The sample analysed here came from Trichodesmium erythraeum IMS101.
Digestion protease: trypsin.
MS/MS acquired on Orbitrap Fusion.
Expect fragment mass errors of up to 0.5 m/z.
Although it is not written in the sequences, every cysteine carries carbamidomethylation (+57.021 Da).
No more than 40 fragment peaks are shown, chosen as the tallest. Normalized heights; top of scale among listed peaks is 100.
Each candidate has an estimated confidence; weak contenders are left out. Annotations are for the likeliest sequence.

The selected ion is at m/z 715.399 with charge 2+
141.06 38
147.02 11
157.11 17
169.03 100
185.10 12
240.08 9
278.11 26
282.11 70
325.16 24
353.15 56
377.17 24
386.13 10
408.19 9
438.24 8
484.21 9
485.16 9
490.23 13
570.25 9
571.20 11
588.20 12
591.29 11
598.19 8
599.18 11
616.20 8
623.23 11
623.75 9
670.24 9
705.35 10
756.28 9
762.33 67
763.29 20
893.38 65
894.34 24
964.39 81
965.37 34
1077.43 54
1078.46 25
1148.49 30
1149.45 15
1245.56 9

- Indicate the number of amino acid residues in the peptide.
  14 amino acid residues.

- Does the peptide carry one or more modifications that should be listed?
  No modifications to list.

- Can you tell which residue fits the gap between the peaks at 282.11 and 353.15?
  Subtraction gives 71.04, which matches the residue mass of alanine (A) (71.04).

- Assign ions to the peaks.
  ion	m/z
y1	147.02
y2	278.11
y3	377.17
y4	490.23
y5	591.29
y6	705.35
y7	762.33
y8	893.38
y9	964.39
y10	1077.43
y11	1148.49
y12	1245.56
y12 2+	623.23
b2	185.10
b3	282.11
b4	353.15
a2	157.11
a4	325.16
a5	438.24
y7 M+1	763.29
y8 M+1	894.34
y9 M+1	965.37
y10 M+1	1078.46
y11 M+1	1149.45

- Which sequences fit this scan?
  LAPALAMGNTLVMK
Certainty: 0.99

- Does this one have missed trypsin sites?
  Missed cleavages: none.